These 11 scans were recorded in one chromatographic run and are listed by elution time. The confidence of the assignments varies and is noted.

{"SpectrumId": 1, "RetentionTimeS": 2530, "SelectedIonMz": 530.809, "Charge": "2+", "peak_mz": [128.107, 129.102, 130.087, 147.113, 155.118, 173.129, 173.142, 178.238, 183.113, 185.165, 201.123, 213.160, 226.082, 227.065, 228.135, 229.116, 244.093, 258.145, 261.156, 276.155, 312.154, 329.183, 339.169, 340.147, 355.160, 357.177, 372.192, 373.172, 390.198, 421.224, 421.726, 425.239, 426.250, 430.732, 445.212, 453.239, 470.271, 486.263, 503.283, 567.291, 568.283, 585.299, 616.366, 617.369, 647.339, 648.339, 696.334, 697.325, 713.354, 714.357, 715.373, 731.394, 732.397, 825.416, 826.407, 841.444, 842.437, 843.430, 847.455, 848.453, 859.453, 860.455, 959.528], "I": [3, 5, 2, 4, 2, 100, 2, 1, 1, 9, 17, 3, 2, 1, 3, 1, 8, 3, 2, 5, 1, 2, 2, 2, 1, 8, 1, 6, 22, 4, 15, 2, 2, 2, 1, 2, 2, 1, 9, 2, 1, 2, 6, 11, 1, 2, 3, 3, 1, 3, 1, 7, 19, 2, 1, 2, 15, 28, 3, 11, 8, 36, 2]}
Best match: VISLESAVNK with an M+1 precursor [0.45]
Peak identities: 848.453 -> y8 iso1; 185.165 -> a2; 129.102 -> y1-H2O; 147.113 -> y1; 847.455 -> y8; 213.160 -> b2; 261.156 -> y2; 648.339 -> y6 iso1; 130.087 -> y1-NH3; 647.339 -> y6

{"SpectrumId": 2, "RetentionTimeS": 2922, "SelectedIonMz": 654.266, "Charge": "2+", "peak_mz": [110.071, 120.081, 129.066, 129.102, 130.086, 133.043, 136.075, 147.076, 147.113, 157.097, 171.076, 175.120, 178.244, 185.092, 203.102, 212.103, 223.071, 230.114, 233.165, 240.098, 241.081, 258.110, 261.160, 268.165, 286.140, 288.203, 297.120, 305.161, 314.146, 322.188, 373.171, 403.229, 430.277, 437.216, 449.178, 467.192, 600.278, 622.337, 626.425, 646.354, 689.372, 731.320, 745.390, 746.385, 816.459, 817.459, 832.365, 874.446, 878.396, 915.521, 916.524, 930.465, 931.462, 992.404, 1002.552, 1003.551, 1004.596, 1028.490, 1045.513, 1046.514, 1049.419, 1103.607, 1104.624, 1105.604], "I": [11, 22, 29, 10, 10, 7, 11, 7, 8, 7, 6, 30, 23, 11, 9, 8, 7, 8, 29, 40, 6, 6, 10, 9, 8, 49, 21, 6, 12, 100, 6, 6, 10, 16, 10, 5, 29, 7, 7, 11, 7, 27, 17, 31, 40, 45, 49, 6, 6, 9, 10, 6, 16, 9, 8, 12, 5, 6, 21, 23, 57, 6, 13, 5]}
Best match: EQGC[Carbamidomethyl]TMYDFR with an M+1 precursor [0.99]
Mods: carbamidomethylation on C4; Bond coverage: 8 of 9
Peak identities: 322.188 -> y2; 1049.419 -> y8; 832.365 -> y6; 240.098 -> b2-H2O; 175.120 -> y1; 600.278 -> y4; 731.320 -> y5; 120.081 -> imm(F); 297.120 -> b3-H2O; 437.216 -> y3; 136.075 -> imm(Y); 992.404 -> y7; 230.114 -> a2; 133.043 -> imm(C(cam)); 258.110 -> b2; 241.081 -> b2-NH3; 305.161 -> y2-NH3

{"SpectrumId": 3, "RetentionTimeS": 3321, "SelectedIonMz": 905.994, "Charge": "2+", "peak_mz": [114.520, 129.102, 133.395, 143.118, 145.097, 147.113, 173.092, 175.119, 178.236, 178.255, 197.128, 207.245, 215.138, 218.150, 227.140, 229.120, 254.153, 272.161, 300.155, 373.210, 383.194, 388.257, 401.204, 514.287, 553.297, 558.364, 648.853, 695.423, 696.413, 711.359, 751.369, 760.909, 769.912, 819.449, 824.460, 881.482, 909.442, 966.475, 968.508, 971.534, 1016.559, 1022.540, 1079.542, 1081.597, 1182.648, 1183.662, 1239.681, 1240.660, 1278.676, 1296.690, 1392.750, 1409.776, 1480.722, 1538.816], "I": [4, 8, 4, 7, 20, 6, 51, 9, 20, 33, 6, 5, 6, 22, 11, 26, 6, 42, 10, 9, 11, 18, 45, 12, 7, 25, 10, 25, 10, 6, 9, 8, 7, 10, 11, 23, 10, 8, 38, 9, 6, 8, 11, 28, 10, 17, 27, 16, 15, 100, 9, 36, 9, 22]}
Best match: TAVELGGTLSGEHGIGIAK with an M+1 precursor [0.99]
Mods: none; Bond coverage: 15 of 18
Peak identities: 1296.690 -> y14; 173.092 -> b2; 401.204 -> b4; 272.161 -> b3; 968.508 -> y10; 1409.776 -> y15; 1081.597 -> y11; 1239.681 -> y13; 229.120 -> int(VE); 695.423 -> y7; 558.364 -> y6; 881.482 -> y9; 1538.816 -> y16; 218.150 -> y2; 145.097 -> a2; 388.257 -> y4; 1183.662 -> y12 iso1; 1278.676 -> y14-H2O; 514.287 -> b5; 824.460 -> y8; 383.194 -> b4-H2O; 1182.648 -> y12; 300.155 -> int(AVE); 819.449 -> y17++; 648.853 -> y14++; 373.210 -> a4; 1392.750 -> y15-NH3; 760.909 -> y16-H2O++; 129.102 -> y1-H2O; 769.912 -> y16++; 553.297 -> b6-H2O; 197.128 -> int(TL-H2O); 254.153 -> b3-H2O; 147.113 -> y1; 711.359 -> b8-H2O; 215.138 -> int(TL)

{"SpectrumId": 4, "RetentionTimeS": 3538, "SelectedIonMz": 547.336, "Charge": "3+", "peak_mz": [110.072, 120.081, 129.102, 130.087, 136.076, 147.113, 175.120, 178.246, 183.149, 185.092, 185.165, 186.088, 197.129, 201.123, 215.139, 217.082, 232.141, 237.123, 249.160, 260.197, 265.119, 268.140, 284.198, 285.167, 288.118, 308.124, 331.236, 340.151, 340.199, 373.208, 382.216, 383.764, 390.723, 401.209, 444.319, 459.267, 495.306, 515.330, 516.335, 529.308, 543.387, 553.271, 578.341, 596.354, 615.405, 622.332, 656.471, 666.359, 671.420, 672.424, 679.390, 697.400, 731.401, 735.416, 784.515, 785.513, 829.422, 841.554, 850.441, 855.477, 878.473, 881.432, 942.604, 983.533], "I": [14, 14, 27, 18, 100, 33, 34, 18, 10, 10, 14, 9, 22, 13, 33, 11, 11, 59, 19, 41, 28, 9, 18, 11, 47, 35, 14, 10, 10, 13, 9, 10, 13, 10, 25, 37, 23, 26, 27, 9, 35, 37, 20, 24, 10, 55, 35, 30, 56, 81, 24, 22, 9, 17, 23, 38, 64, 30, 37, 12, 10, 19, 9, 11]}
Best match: QRPITTTGQLVAIIK with an M+1 precursor [0.99]
Mods: none; Bond coverage: 12 of 14
Peak identities: 260.197 -> y2; 656.471 -> y6; 543.387 -> y5; 147.113 -> y1; 841.554 -> y8; 129.102 -> y1-H2O; 444.319 -> y4; 596.354 -> b5; 679.390 -> b6-H2O; 495.306 -> b4; 697.400 -> b6; 578.341 -> b5-H2O; 284.198 -> int(LVA); 130.087 -> y1-NH3; 390.723 -> b7-H2O++; 855.477 -> b8; 285.167 -> b2; 983.533 -> b9; 340.199 -> b6-H2O++; 942.604 -> y9; 268.140 -> b2-NH3; 382.216 -> b3

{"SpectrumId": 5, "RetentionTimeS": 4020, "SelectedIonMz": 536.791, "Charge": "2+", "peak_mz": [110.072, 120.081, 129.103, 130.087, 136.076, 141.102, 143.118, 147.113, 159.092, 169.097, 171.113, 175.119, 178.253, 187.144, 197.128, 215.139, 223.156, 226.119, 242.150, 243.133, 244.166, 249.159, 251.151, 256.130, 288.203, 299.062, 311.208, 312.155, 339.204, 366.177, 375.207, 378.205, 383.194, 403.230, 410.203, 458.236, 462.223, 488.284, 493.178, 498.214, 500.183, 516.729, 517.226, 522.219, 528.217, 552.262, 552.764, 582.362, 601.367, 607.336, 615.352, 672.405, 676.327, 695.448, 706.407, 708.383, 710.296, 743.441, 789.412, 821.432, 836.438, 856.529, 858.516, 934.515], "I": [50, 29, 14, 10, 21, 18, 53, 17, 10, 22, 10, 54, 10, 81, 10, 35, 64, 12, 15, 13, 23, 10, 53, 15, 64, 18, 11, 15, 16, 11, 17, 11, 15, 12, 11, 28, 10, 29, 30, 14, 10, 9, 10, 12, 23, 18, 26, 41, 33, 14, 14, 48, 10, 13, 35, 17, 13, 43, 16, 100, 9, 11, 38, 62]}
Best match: HLDVFWVR with an M+1 precursor [0.99]
Mods: none; Bond coverage: 5 of 7
Peak identities: 821.432 -> y6; 223.156 -> a2; 934.515 -> y7; 175.119 -> y1; 251.151 -> b2; 110.072 -> imm(H); 706.407 -> y5; 120.081 -> imm(F); 607.336 -> y4; 366.177 -> b3; 159.092 -> imm(W)

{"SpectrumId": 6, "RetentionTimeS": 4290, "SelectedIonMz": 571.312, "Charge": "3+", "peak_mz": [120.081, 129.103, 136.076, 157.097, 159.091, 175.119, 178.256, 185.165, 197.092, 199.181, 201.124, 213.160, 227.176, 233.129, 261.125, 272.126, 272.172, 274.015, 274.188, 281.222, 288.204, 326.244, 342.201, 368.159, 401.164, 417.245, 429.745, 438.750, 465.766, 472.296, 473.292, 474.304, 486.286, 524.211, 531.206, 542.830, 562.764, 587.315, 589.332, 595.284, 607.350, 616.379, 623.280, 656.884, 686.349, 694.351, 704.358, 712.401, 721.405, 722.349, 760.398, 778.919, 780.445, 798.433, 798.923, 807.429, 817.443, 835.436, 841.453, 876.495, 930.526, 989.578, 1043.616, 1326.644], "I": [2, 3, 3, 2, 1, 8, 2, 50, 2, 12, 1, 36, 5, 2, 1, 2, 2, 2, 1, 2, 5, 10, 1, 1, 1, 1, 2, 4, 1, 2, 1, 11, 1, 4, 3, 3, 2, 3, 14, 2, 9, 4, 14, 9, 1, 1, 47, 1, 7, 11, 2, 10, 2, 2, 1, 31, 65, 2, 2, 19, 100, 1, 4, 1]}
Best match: HGEEAVVLPYTNIIR with an M+1 precursor [0.99]
Mods: none; Bond coverage: 7 of 14
Peak identities: 876.495 -> y7; 623.280 -> b6; 722.349 -> b7; 778.919 -> y14-NH3++; 175.119 -> y1; 288.204 -> y2; 616.379 -> y5; 524.211 -> b5; 438.750 -> y7++; 136.076 -> imm(Y); 835.436 -> b8; 760.398 -> b14-NH3++; 429.745 -> y7-H2O++; 595.284 -> a6; 989.578 -> y8; 694.351 -> a7; 486.286 -> y8-H2O++

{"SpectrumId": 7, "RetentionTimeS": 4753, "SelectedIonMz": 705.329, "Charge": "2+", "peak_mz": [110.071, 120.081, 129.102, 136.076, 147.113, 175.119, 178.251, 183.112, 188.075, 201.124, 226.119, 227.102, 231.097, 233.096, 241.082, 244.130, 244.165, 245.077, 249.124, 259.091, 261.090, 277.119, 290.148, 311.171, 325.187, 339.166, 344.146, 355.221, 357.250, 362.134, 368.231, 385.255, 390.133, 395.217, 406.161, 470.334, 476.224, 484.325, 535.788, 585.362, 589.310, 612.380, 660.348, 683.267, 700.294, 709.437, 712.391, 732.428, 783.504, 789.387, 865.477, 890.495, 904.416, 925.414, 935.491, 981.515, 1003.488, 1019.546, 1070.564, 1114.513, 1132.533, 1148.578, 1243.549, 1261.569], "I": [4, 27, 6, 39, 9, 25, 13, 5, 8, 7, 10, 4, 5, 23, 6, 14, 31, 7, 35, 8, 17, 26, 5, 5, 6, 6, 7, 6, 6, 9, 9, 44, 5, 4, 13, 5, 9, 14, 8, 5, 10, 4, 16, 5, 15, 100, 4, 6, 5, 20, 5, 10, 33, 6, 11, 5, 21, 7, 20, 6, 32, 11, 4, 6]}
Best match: FEEVDEALWDR with an M+1 precursor [0.99]
Mods: none; Bond coverage: 10 of 10
Peak identities: 249.124 -> a2; 904.416 -> y7; 1132.533 -> y9; 120.081 -> imm(F); 277.119 -> b2; 175.119 -> y1; 1003.488 -> y8; 789.387 -> y6; 660.348 -> y5; 406.161 -> b3; 589.310 -> y4; 476.224 -> y3; 344.146 -> int(EVD); 1261.569 -> y10; 1114.513 -> y9-H2O; 290.148 -> y2; 1243.549 -> y10-H2O

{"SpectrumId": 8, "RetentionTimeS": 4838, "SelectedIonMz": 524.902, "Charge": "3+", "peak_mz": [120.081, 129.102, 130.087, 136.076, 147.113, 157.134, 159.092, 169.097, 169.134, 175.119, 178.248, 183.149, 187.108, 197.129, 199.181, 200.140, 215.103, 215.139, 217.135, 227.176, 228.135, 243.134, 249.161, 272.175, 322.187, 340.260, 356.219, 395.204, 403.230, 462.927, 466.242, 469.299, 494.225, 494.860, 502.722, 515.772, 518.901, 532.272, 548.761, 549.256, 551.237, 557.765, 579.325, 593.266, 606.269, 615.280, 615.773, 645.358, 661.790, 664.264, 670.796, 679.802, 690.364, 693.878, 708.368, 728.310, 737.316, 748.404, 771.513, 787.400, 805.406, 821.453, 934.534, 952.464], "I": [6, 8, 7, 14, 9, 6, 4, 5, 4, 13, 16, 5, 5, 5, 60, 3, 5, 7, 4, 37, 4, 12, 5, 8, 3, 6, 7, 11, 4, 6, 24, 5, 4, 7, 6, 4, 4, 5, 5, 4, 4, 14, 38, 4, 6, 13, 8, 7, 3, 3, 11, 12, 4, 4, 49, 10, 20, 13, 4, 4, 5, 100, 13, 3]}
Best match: no reliable match

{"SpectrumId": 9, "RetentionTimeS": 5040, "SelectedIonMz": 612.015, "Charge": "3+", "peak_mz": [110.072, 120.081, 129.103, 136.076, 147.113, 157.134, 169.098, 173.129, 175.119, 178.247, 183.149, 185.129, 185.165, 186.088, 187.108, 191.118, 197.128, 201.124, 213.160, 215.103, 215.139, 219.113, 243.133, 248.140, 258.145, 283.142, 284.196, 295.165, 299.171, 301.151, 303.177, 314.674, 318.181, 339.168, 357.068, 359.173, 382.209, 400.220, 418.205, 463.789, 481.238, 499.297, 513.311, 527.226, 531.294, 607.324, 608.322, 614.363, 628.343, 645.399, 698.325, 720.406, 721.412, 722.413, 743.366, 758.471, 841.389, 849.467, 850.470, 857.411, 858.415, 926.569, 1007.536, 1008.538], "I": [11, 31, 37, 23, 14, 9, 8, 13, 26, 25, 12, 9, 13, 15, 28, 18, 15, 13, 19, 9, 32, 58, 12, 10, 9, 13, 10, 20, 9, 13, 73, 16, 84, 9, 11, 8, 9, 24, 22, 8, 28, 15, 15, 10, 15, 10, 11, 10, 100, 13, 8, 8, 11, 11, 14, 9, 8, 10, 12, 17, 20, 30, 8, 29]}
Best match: QFALFDGKPAIGLSIQK with an M+1 precursor [0.70]
Peak identities: 129.103 -> y1-H2O; 120.081 -> imm(F); 926.569 -> y9; 147.113 -> y1; 645.399 -> y6; 608.322 -> b5 iso1; 248.140 -> a2; 607.324 -> b5; 758.471 -> y7; 258.145 -> y2-NH3; 463.789 -> y9++

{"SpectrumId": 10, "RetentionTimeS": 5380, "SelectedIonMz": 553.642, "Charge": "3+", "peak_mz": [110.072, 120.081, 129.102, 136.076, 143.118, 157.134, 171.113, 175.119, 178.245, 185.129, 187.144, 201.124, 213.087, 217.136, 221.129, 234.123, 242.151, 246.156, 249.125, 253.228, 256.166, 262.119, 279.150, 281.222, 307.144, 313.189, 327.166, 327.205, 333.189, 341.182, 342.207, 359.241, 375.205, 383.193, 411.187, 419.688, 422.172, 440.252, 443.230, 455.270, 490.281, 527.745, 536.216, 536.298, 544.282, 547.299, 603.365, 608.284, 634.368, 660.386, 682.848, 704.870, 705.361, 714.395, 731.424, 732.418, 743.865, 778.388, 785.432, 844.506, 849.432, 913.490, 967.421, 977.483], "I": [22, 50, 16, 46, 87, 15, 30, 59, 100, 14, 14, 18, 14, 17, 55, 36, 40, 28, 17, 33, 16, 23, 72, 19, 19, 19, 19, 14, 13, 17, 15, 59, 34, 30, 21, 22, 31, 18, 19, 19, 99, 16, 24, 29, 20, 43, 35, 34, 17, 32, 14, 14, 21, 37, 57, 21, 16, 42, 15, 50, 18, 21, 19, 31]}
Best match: GLAAALALGAAGIQM[Oxidation]GTR with an M+1 precursor [0.99]
Mods: oxidation on M15; Bond coverage: 9 of 17
Peak identities: 143.118 -> a2; 175.119 -> y1; 547.299 -> precursor-H2O+++; 778.388 -> y7; 242.151 -> b3; 714.395 -> y7-CH4SO; 608.284 -> y5; 977.483 -> y10; 171.113 -> b2; 913.490 -> y10-CH4SO; 544.282 -> y5-CH4SO; 313.189 -> b4; 849.432 -> y8; 256.166 -> int(LAA); 785.432 -> y8-CH4SO; 327.205 -> int(LAAA); 333.189 -> y3

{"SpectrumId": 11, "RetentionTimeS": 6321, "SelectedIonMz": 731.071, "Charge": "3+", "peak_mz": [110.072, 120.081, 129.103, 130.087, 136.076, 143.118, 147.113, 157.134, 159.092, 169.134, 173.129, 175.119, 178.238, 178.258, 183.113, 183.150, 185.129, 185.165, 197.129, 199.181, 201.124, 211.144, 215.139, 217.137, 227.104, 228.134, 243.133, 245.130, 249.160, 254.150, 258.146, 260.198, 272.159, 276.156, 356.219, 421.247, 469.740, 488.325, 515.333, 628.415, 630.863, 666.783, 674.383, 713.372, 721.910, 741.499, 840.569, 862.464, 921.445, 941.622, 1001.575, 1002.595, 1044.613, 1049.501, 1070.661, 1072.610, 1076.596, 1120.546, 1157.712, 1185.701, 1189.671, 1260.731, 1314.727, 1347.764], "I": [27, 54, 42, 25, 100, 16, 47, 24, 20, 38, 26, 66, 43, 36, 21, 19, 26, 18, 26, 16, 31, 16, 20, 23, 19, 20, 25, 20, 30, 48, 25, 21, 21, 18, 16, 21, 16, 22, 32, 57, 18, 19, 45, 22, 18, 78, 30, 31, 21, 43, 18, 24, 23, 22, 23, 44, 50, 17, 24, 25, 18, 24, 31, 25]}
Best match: IAVGHQAEDQAETVLLNLLR with an M+1 precursor [0.99]
Mods: none; Bond coverage: 10 of 19
Peak identities: 741.499 -> y6; 175.119 -> y1; 628.415 -> y5; 941.622 -> y8; 515.333 -> y4; 840.569 -> y7; 110.072 -> imm(H); 185.129 -> b2; 157.134 -> a2; 1070.661 -> y9; 1049.501 -> b10; 921.445 -> b9; 228.134 -> int(AVG); 1120.546 -> b11

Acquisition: Origin (species): Moorella thermoacetica ATCC 39073. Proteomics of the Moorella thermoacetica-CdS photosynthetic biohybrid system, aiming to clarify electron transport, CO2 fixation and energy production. Recorded for this sample: strain: ATCC 39073. The peptides result from digestion with trypsin. The mass spectrometer used was Orbitrap Fusion Lumos, with HCD as the fragmentation method.